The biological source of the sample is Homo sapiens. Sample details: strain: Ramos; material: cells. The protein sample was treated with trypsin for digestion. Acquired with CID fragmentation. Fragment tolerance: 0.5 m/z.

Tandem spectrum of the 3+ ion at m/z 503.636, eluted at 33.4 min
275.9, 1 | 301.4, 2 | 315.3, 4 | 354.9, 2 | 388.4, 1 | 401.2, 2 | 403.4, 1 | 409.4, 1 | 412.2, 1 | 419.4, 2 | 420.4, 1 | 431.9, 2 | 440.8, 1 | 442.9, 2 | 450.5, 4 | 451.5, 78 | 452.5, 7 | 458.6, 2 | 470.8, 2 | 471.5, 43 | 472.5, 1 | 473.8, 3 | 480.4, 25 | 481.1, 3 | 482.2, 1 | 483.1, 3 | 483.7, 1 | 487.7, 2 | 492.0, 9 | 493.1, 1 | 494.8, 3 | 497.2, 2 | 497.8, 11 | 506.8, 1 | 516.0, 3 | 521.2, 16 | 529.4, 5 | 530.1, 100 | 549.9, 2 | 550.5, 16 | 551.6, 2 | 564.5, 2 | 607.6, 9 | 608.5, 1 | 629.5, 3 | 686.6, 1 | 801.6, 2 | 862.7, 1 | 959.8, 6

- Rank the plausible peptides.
  (tmtpro)-NPIGDTGVK(tmtpro)
Estimated confidence: 99%

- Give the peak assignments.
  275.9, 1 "?" | 301.4, 2 "?" | 315.3, 4 "?" | 354.9, 2 "?" | 388.4, 1 "?" | 401.2, 2 "?" | 403.4, 1 "?" | 409.4, 1 "?" | 412.2, 1 "?" | 419.4, 2 "b1" | 420.4, 1 "?" | 431.9, 2 "y6-H2O++" | 440.8, 1 "?" | 442.9, 2 "?" | 450.5, 4 "?" | 451.5, 78 "y1" | 452.5, 7 "y1 iso1" | 458.6, 2 "?" | 470.8, 2 "?" | 471.5, 43 "b7-H2O++" | 472.5, 1 "?" | 473.8, 3 "?" | 480.4, 25 "b7++" | 481.1, 3 "?" | 482.2, 1 "?" | 483.1, 3 "?" | 483.7, 1 "?" | 487.7, 2 "?" | 492.0, 9 "?" | 493.1, 1 "?" | 494.8, 3 "?" | 497.2, 2 "?" | 497.8, 11 "?" | 506.8, 1 "?" | 516.0, 3 "?" | 521.2, 16 "b8-H2O++" | 529.4, 5 "?" | 530.1, 100 "b8++" | 549.9, 2 "?" | 550.5, 16 "y2" | 551.6, 2 "y2 iso1" | 564.5, 2 "?" | 607.6, 9 "y3" | 608.5, 1 "y3 iso1" | 629.5, 3 "b3" | 686.6, 1 "b4" | 801.6, 2 "?" | 862.7, 1 "?" | 959.8, 6 "b7"

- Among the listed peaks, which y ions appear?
  y1, y2 and y3.